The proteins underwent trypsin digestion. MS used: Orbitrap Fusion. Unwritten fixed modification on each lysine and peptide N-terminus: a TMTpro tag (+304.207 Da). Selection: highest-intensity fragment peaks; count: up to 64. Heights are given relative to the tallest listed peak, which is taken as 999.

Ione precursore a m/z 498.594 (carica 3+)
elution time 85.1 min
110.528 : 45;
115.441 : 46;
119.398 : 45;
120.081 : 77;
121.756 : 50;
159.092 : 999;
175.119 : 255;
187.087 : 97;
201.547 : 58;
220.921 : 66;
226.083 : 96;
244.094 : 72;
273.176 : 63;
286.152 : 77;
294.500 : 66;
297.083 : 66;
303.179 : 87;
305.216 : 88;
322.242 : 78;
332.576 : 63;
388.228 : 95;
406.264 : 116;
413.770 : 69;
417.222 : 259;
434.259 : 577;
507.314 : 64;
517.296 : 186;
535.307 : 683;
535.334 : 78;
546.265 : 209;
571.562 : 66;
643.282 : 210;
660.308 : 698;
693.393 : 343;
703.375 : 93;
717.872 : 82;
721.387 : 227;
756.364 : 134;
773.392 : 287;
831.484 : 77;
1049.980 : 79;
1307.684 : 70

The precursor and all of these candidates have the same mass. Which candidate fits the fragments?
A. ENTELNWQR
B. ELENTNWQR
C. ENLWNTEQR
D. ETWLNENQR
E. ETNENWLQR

The answer is D.

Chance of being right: 99%
Peak identities: W immonium at 159.092 | y1 at 175.119 | NE-H2O internal at 226.083 | NE internal at 244.094 | y2-NH3 at 286.152 | y2 at 303.179 | cleaved tag at 305.216 | a1 at 406.264 | y3 at 417.222 | b1 at 434.259 | a2 at 507.314 | b2-H2O at 517.296 | b2 at 535.307 | y4 at 546.265 | y5-NH3 at 643.282 | y5 at 660.308 | a3 at 693.393 | b3-H2O at 703.375 | b3 at 721.387 | y6-NH3 at 756.364 | y6 at 773.392